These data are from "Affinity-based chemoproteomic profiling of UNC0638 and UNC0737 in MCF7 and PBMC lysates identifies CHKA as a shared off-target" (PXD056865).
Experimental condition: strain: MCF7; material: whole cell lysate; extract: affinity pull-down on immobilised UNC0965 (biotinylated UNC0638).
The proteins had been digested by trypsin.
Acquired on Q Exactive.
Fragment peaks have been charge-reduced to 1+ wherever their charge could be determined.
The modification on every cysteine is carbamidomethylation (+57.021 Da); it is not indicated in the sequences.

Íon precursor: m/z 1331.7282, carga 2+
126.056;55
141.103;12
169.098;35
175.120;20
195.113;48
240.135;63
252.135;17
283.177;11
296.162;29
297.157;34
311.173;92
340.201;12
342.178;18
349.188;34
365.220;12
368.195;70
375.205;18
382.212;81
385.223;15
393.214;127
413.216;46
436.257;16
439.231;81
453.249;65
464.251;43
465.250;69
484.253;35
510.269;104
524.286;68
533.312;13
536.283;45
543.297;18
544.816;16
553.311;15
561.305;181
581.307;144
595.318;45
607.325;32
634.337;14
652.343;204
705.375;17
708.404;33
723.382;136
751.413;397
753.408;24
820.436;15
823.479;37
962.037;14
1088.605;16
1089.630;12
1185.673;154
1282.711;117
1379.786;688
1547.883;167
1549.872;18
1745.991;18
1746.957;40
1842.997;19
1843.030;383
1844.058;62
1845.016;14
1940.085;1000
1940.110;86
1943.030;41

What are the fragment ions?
[(141.103, "internal AP-CO"), (169.098, "internal AP"), (175.120, "y1"), (195.113, "internal PP"), (240.135, "internal APA"), (296.162, "internal PPT"), (297.157, "b4"), (311.173, "internal APAA"), (340.201, "a5"), (365.220, "internal PAPV"), (368.195, "b5"), (382.212, "internal PAAAA"), (393.214, "internal PPPT"), (436.257, "internal PAPVA"), (439.231, "b6"), (453.249, "internal PAAAAA"), (464.251, "internal PPTPA"), (510.269, "b7"), (533.312, "internal PPAPVA"), (553.311, "a8"), (561.305, "internal PPPTPA"), (581.307, "b8"), (634.337, "b9-H2O"), (652.343, "b9"), (705.375, "b10-H2O"), (723.382, "b10"), (820.436, "b11"), (823.479, "y9"), (962.037, "y21-NH3++"), (1185.673, "y13"), (1379.786, "y15"), (1547.883, "y17"), (1745.991, "y19"), (1843.030, "y20"), (1940.085, "y21")]

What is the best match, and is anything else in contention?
{"GAPAAAAAAAPPPTPAPPPPPAPVAAAAPAR": "99%"}

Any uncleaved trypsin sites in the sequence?
Count: 0.